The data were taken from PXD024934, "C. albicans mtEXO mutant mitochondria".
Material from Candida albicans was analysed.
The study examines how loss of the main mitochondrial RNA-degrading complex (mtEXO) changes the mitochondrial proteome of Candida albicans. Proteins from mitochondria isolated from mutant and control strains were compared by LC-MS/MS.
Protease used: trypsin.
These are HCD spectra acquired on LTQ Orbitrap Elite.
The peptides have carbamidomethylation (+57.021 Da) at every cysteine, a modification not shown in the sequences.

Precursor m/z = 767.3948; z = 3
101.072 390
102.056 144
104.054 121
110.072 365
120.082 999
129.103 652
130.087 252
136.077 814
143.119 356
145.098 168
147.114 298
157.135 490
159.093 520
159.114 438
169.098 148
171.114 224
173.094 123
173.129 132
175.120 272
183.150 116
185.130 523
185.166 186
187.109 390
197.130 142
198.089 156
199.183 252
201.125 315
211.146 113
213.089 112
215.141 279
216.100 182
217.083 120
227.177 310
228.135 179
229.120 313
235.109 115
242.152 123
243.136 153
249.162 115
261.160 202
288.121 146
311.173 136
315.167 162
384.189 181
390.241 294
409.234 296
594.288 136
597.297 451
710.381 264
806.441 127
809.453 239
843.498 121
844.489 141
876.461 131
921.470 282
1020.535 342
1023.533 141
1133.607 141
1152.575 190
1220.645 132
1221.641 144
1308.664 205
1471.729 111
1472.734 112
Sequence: ALIDTSVEYGVEDVVIGMPHR
Match confidence: 0.99
PTMs: none | Theoretical neutral mass: 2299.1518 Da | Explained intensity: 30% | Protein's organism: Candida albicans | Neutral mass: 2299.163 Da | Stretches of unproven order: A1-L2, I3-E8, G10-V11, D13-V14, G17-M18, P19-H20
Labelled peaks: 136.077 is immonium Y; 185.130 is b2; 157.135 is a2; 597.297 is y5; 110.072 is immonium H; 409.234 is y3; 175.120 is y1; 710.381 is y6; 809.453 is y7; 1308.664 is y12; 1152.575 is y10; 102.056 is immonium E; 1023.533 is y9; 104.054 is immonium M; 1472.734 is y13 iso1; 1471.729 is y13